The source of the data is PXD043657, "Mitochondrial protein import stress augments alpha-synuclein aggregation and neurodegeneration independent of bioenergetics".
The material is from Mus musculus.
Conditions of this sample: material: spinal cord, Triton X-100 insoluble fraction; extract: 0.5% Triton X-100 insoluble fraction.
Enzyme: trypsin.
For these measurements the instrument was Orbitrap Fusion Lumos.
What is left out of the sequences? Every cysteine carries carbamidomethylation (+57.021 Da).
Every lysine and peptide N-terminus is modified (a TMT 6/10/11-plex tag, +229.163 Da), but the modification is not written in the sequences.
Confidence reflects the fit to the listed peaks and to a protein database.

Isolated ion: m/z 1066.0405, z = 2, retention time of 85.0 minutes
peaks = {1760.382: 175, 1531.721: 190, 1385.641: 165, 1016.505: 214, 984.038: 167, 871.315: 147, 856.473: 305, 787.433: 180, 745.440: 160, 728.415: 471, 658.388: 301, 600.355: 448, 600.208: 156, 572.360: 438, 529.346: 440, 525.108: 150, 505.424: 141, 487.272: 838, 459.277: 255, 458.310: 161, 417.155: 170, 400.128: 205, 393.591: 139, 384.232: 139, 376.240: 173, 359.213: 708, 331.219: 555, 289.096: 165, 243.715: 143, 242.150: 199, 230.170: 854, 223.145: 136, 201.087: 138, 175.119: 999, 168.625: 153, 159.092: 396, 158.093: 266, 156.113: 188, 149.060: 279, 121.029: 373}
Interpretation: EQLQQCQAEEEAGLLR (confident, 99%)
Modifications: only the fixed ones
Molecular formula: C85[13C]4H148N25[15N]O32S
Calculated mass: 2130.0578 Da
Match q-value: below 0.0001
Protein match: Serine/threonine-protein kinase TAO2 (Taok2, Q6ZQ29)
Species: Mus musculus
Fragment assignments: {"158.093": "y1-NH3", "175.119": "y1", "201.087": "AE internal", "230.170": "whole tag", "242.150": "QL internal", "289.096": "QC internal", "331.219": "a1", "359.213": "b1", "417.155": "QQC internal", "458.310": "y4", "459.277": "a2", "487.272": "b2", "529.346": "y5", "572.360": "a3", "600.355": "b3", "658.388": "y6", "728.415": "b4", "787.433": "y7", "856.473": "b5", "1016.505": "b6", "1385.641": "y12-H2O", "1531.721": "y13"}